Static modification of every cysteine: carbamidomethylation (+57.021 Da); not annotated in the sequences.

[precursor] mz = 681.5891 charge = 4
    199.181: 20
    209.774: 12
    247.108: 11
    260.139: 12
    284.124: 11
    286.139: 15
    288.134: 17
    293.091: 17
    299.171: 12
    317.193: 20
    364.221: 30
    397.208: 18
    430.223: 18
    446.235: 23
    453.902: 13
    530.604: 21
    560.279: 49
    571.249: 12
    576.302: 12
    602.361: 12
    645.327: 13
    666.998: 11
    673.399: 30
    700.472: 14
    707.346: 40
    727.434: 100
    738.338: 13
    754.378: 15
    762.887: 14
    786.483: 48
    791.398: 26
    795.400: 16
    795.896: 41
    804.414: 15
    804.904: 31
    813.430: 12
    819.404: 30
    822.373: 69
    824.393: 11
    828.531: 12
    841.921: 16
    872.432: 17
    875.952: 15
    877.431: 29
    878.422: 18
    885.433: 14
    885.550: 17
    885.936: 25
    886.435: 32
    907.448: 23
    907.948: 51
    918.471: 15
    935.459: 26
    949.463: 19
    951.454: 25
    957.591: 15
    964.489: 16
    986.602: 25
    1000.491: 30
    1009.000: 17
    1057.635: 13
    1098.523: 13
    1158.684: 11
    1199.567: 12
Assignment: QYGIRPGTPQAHAFTYLDFNEAAR [90%]
Mods: none; Formula: C123H179N35O36; Theoretical neutral mass: 2722.3252 Da; Precursor error: +0.8 ppm; Cleavages seen: 8 of 23; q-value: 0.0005; Protein: 5'-Nucleotidase/2',3'-cyclic phosphodiesterase or related esterase (soxB, Q0K5V0); Position in protein: 87-110; Observed mass: 2722.327 Da; Residues whose order the peaks leave open: Q1-F14, A22-R24
Peak identities: y7 (822.373); y5 (560.279); y6 (707.346); b16-17(2+) (886.435); b15-17(2+) (804.904); b18-17(2+) (1000.491); y8 (935.459); b16-18(2+) (885.936); y4 (446.235); y3 (317.193); b18(2+) (1009.000); b14-17(2+) (754.378); b15-18(2+) (804.414); b14(2+) (762.887); y9 (1098.523); b12-17(2+) (645.327); y10 (1199.567); b11-18(2+) (576.302)

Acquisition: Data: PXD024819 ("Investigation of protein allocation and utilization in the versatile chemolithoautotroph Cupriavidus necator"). Species of origin: Cupriavidus necator H16. The sample: strain: H16 (DSM 428); genome: GCA_000009285.2; material: whole cells; setting: chemostat steady state; medium: minimal medium, ammonium limitation (fructose carbon source); dilution rate: 0.20 per hour. The protease here was trypsin. Spectra were recorded on Q Exactive HF using HCD fragmentation.